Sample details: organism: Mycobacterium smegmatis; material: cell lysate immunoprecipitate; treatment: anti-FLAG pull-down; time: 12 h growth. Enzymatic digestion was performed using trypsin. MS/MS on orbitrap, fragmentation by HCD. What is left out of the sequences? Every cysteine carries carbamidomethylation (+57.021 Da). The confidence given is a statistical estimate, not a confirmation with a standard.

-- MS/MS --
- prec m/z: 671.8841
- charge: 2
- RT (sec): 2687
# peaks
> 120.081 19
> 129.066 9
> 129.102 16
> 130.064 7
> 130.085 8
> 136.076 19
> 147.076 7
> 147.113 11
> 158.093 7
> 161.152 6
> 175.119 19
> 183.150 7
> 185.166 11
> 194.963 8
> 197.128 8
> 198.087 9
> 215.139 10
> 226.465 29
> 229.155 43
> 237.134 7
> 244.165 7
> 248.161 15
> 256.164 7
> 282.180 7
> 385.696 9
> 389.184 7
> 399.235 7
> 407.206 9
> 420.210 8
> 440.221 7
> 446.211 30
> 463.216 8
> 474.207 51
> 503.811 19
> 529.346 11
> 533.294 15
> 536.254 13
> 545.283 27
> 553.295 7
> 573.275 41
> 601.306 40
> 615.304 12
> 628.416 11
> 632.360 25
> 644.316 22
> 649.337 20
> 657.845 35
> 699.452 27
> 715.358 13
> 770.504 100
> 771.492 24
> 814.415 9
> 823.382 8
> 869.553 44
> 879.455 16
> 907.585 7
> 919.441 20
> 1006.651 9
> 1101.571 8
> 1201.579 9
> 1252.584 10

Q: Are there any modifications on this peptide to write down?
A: Yes. On the peptide: cyclisation to pyroglutamate on the N-terminus.

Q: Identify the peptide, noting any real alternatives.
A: (-17.03)-QPQHVAAVLAGLR [0.99]

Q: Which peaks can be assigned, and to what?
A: 158.093 y1-NH3, 175.119 y1, 399.235 y4-NH3, 474.207 b4, 503.811 y10++, 529.346 y5, 545.283 a5, 573.275 b5, 628.416 y6, 644.316 b6, 699.452 y7, 715.358 b7, 814.415 b8, 869.553 y9

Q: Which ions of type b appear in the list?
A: b4, b5, b6, b7 and b8.